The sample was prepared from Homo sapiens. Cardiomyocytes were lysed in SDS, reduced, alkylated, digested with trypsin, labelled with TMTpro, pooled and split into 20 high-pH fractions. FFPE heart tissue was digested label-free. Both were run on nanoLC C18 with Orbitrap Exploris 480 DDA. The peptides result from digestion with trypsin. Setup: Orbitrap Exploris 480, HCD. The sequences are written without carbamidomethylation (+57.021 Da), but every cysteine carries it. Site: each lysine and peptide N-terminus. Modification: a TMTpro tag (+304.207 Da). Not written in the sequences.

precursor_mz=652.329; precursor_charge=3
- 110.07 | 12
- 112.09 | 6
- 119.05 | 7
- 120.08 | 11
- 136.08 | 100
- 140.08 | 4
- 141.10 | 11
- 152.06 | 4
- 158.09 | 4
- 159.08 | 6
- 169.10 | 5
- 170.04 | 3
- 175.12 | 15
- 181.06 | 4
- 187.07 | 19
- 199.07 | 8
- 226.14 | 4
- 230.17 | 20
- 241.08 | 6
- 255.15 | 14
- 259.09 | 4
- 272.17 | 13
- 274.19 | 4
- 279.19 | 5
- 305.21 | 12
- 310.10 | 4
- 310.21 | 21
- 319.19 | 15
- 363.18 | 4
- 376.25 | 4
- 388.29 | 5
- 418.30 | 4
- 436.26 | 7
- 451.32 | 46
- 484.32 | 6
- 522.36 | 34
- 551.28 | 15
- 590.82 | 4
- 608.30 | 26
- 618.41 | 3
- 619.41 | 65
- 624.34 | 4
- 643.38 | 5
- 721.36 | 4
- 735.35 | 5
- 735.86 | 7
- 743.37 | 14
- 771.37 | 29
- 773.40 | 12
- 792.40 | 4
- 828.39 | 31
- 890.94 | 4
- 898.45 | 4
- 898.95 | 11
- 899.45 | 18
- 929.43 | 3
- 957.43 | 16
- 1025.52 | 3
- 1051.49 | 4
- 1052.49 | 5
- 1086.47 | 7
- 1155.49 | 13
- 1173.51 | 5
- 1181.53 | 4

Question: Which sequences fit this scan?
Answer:
- MDGYGEESYPAK [99%]

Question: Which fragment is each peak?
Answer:
imm Y: 136.08
int. PA-CO: 141.10
int. GE-CO: 159.08
int. PA: 169.10
int. GE: 187.07
int. EE-H2O: 241.08
int. EE: 259.09
whole tag: 305.21
y3^2: 310.21
b1: 436.26
y1: 451.32
y2: 522.36
b2: 551.28
b3: 608.30
y3: 619.41
a4: 743.37
b4: 771.37
b5: 828.39
a6: 929.43
b6: 957.43
b7: 1086.47
b8-H2O: 1155.49
b8: 1173.51

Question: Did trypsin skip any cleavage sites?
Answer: No missed cleavages.

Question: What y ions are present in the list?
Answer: y1, y2 and y3.

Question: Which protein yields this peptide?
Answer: Tyrosine-protein phosphatase non-receptor type 21 (PTPN21, Q16825), residues 214 to 225.